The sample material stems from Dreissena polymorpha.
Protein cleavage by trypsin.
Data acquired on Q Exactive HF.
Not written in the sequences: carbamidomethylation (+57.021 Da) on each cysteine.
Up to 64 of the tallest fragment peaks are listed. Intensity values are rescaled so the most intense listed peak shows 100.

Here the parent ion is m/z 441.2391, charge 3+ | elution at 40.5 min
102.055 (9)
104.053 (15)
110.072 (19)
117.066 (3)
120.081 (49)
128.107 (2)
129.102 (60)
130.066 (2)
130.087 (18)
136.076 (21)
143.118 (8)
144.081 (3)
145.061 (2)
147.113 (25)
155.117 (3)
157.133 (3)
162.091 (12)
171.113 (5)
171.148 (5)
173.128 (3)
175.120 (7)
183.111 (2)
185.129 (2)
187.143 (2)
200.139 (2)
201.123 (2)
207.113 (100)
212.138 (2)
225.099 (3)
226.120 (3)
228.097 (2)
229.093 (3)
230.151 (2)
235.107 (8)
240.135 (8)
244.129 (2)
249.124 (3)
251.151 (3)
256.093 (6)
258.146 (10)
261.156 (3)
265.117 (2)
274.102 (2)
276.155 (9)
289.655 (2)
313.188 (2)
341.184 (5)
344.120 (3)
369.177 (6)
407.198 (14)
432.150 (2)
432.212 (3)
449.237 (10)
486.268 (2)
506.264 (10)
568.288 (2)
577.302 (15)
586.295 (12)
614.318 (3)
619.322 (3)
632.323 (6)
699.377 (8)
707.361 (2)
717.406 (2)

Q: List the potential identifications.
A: {"TKVDSTLAVMEK": "99%"}

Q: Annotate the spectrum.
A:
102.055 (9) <Imm-E>
104.053 (15) <Imm-M>
110.072 (19) <unassigned>
117.066 (3) <unassigned>
120.081 (49) <unassigned>
128.107 (2) <unassigned>
129.102 (60) <y1-H2O>
130.066 (2) <y2-NH3++>
130.087 (18) <y1-NH3>
136.076 (21) <unassigned>
143.118 (8) <unassigned>
144.081 (3) <unassigned>
145.061 (2) <unassigned>
147.113 (25) <y1>
155.117 (3) <unassigned>
157.133 (3) <unassigned>
162.091 (12) <unassigned>
171.113 (5) <unassigned>
171.148 (5) <unassigned>
173.128 (3) <unassigned>
175.120 (7) <unassigned>
183.111 (2) <unassigned>
185.129 (2) <unassigned>
187.143 (2) <unassigned>
200.139 (2) <unassigned>
201.123 (2) <unassigned>
207.113 (100) <unassigned>
212.138 (2) <b2-H2O>
225.099 (3) <unassigned>
226.120 (3) <unassigned>
228.097 (2) <unassigned>
229.093 (3) <unassigned>
230.151 (2) <b2>
235.107 (8) <unassigned>
240.135 (8) <unassigned>
244.129 (2) <unassigned>
249.124 (3) <unassigned>
251.151 (3) <unassigned>
256.093 (6) <unassigned>
258.146 (10) <y2-H2O>
261.156 (3) <unassigned>
265.117 (2) <unassigned>
274.102 (2) <unassigned>
276.155 (9) <y2>
289.655 (2) <unassigned>
313.188 (2) <unassigned>
341.184 (5) <unassigned>
344.120 (3) <unassigned>
369.177 (6) <unassigned>
407.198 (14) <y3>
432.150 (2) <unassigned>
432.212 (3) <unassigned>
449.237 (10) <unassigned>
486.268 (2) <unassigned>
506.264 (10) <y4>
568.288 (2) <unassigned>
577.302 (15) <y5>
586.295 (12) <unassigned>
614.318 (3) <b6-H2O>
619.322 (3) <unassigned>
632.323 (6) <b6>
699.377 (8) <unassigned>
707.361 (2) <unassigned>
717.406 (2) <unassigned>